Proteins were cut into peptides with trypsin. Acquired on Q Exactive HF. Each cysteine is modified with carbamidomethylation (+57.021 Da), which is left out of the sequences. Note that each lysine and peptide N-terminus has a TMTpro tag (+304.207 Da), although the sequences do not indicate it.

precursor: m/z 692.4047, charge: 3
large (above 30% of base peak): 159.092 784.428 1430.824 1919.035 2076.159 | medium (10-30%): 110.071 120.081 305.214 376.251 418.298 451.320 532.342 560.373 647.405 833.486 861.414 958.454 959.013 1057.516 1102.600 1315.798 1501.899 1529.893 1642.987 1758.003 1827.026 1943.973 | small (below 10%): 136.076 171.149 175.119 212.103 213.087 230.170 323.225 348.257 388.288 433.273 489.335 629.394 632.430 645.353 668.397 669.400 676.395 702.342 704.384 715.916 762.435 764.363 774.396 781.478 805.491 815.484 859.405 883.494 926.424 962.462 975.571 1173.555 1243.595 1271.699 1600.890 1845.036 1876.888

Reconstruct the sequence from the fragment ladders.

The neutral mass is 2074.192 Da for the 3+ precursor at m/z 692.4047.

b ions, from the N-terminus, starting at a proton (1.007):
b 433.273: +432.266 = a gap (could be Q, or A + G, after taking off the terminal +304.21, in either order)
b 532.342: +99.069 = V
b 669.400: +137.058 = H
b 784.428: +115.028 = D
b 883.494: +99.066 = V
b 1315.798: +432.304 = K(+304.21)
b 1430.824: +115.026 = D
b 1529.893: +99.069 = V
b 1642.987: +113.094 = L/I
b 1758.003: +115.016 = D
b 1845.036: +87.033 = S
From the last b ion up to MH+ less water: 212.15 = a gap (could be L/I + V, in either order)

Reading, N- to C-terminus: [432.266 Da]VHDVKDVLDS[212.15 Da] (unresolved stretches are given as masses). I and L are not distinguished.

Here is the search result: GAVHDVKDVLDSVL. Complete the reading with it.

[TMTpro]-GA accounts for the 432.266 gap (calc. 432.266).
VL accounts for the 212.15 gap (calc. 212.152).
Calculated mass 2074.192 Da; observed 2074.192 Da.

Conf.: 0.98
Fragment matches:
- 110.07: imm H
- 305.21: cleaved tag
- 433.27: b2
- 532.34: b3
- 647.41: internal-DVK
- 669.40: b4
- 715.92: b8++
- 762.44: internal-DVKD
- 784.43: b5
- 883.49: b6
- 1315.80: b7
- 1430.82: b8
- 1501.90: a9
- 1529.89: b9
- 1642.99: b10
- 1758.00: b11
- 1827.03: b12-H2O
- 1845.04: b12